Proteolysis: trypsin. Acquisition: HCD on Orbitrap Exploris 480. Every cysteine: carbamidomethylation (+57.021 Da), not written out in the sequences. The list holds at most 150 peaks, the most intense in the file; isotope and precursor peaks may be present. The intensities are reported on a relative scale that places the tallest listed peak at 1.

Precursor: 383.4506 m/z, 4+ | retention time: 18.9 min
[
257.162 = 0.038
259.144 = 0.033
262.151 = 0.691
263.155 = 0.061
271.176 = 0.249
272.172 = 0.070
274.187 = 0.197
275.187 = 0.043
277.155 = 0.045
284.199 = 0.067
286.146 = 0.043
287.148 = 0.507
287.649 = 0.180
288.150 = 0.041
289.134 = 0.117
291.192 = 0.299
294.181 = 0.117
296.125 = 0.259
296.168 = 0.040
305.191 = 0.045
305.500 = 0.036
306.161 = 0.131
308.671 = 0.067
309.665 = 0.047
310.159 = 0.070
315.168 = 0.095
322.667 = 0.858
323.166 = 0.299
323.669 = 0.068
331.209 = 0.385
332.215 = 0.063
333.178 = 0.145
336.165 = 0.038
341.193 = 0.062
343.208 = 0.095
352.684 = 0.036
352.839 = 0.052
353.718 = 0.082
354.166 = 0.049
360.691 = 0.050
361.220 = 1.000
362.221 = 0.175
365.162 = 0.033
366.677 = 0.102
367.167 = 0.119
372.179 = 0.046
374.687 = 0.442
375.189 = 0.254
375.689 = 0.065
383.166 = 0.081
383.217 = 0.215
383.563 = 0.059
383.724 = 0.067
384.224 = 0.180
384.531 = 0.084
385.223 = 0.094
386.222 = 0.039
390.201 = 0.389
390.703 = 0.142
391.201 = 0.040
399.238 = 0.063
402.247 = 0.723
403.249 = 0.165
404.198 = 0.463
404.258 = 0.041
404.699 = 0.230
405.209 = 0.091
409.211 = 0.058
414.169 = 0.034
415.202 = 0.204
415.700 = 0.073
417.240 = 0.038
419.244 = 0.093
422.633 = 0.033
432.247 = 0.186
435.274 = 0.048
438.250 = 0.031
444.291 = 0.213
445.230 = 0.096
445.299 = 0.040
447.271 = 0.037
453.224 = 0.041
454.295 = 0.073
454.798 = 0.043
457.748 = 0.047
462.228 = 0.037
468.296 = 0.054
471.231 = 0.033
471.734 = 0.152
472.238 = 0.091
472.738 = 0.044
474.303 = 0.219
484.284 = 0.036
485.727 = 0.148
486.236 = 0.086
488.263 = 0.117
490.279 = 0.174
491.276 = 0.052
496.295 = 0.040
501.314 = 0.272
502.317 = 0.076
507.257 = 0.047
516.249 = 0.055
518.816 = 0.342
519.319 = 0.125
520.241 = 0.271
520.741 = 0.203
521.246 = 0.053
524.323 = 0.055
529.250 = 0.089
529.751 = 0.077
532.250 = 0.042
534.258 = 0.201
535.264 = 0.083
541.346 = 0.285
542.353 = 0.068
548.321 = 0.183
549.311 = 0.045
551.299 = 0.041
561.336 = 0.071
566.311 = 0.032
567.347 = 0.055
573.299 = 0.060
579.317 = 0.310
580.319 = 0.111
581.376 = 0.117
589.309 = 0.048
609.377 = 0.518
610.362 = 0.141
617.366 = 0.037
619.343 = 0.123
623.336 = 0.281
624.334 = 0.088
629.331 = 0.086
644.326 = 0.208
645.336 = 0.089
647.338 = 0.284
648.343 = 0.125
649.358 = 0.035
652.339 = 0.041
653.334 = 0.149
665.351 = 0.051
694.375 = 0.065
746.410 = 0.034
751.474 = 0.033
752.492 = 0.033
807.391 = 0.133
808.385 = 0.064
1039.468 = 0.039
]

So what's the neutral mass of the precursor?
From (m/z − 1.00728) × 4 we get 1529.773 Da.

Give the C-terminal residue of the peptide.
R, arginine.

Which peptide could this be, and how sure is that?
HVAHQAYYSLVSR
Estimated probability: 99%

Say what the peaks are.
y2 = 262.15 | y2+i = 263.16 | b5²⁺ = 287.15 | b5²⁺+i = 287.65 | b5²⁺+2i = 288.15 | b6²⁺ = 322.67 | b6²⁺+i = 323.17 | b6²⁺+2i = 323.67 | y3-H2O = 343.21 | y3 = 361.22 | y3+i = 362.22 | b7²⁺ = 404.20 | b7²⁺+i = 404.70 | YYS internal = 414.17 | b4 = 445.23 | y4 = 474.30 | b8²⁺ = 485.73 | b9-H2O²⁺ = 520.24 | b9-H2O²⁺+i = 520.74 | b9-H2O²⁺+2i = 521.25 | b9²⁺ = 529.25 | b9²⁺+i = 529.75 | y5 = 561.34 | b6 = 644.33 | b7 = 807.39 | b9-H2O = 1039.47

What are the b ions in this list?
b4, b5, b6, b7, b8 and b9.

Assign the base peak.
The signal at m/z 361.220 is annotated y3: the last 3 residues (VSR), charge 1+.